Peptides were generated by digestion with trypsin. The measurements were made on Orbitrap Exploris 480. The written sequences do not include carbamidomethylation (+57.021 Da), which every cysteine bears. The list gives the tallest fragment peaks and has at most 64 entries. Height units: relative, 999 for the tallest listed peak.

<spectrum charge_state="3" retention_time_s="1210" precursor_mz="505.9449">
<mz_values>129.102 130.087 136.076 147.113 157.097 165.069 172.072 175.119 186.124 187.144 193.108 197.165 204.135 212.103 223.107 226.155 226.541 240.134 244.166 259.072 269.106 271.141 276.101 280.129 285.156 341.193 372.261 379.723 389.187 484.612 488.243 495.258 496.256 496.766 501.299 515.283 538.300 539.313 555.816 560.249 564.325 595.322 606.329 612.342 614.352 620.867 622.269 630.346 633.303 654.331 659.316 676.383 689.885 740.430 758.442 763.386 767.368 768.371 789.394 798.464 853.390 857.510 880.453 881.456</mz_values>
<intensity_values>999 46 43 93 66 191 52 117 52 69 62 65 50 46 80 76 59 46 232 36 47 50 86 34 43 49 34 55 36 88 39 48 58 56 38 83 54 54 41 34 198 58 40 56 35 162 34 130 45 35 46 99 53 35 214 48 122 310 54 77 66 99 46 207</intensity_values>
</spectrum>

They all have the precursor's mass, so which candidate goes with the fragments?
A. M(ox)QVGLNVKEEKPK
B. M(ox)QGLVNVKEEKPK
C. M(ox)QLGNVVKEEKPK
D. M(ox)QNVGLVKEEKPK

C; M(ox)QLGNVVKEEKPK.

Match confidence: 99%
Labelled peaks: 129.102 y1-H2O+ | 130.087 y1-NH3+ | 147.113 y1+ | 212.103 b2-CH4SO+ | 226.155 y2-H2O+ | 244.166 y2+ | 259.072 b2-NH3+ | 271.141 int. GNV | 276.101 b2+ | 285.156 int. LGN | 372.261 y3+ | 379.723 y6++ | 389.187 b3+ | 484.612 parent-CH4SO+++ | 501.299 y4+ | 515.283 int. KEEK | 555.816 y10-NH3++ | 560.249 b5+ | 564.325 y10++ | 595.322 b6-CH4SO+ | 620.867 y11++ | 630.346 y5+ | 659.316 b6+ | 676.383 y12-NH3++ | 740.430 y6-H2O+ | 758.442 y6+ | 857.510 y7+